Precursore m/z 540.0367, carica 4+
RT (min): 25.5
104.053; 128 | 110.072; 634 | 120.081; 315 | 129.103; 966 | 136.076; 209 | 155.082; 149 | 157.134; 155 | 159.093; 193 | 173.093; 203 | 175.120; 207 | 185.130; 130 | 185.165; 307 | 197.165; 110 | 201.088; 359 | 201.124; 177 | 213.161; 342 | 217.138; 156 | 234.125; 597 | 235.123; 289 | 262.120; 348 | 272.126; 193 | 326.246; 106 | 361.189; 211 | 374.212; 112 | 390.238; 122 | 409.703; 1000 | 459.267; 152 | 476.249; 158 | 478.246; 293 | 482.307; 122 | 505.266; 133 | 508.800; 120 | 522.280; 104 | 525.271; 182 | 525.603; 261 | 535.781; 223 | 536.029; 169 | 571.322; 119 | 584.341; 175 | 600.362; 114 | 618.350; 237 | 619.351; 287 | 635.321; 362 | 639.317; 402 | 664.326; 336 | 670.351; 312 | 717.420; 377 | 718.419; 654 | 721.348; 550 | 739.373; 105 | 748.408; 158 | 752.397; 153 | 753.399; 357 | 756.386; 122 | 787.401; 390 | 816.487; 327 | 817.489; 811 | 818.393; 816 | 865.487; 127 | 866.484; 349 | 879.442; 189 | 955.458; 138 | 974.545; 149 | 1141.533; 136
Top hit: KLAEAAPHVVWHPGWMTAR
Chance of being right: 0.99
Elemental formula: C100H149N29O23S
Calculated monoisotopic mass: 2156.1102 Da
Precursor error: +3.5 ppm
Species: Nitratidesulfovibrio vulgaris
Fragment ions: 104.053 (imm(M)) | 110.072 (imm(H)) | 159.093 (imm(W)) | 175.120 (y1) | 272.126 (int AEA) | 409.703 (y7^2) | 459.267 (b9^2) | 478.246 (y4) | 508.800 (b10^2) | 522.280 (int HVVW) | 525.271 (y13^3) | 525.603 (y13^3 isotope) | 535.781 (precursor-NH3^4) | 536.029 (precursor-NH3^4 isotope) | 584.341 (b6) | 639.317 (y17^3) | 664.326 (y5) | 670.351 (y11^2) | 721.348 (y6) | 787.401 (y13^2) | 818.393 (y7) | 955.458 (y8) | 1141.533 (y9)
Probably mixed in: VLILYGGGSAK [z=2] - 213.161 (b2) | 326.246 (b3) | 476.249 (y6) | 752.397 (y8) | 865.487 (y9)

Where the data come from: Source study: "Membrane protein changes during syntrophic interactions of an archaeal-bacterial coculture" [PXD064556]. Species listed for the study: Nitratidesulfovibrio vulgaris str. Hildenborough and Methanococcus maripaludis S2. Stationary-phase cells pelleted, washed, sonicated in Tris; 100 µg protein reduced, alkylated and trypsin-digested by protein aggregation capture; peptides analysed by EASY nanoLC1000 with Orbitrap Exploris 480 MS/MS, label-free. Sample conditions: material: whole cells; medium: CCMA medium, anaerobic, 37 °C; time: stationary phase. Peptides were generated by digestion with trypsin. The peptide ions were fragmented by HCD; the mass spectrometer was Orbitrap Exploris 480.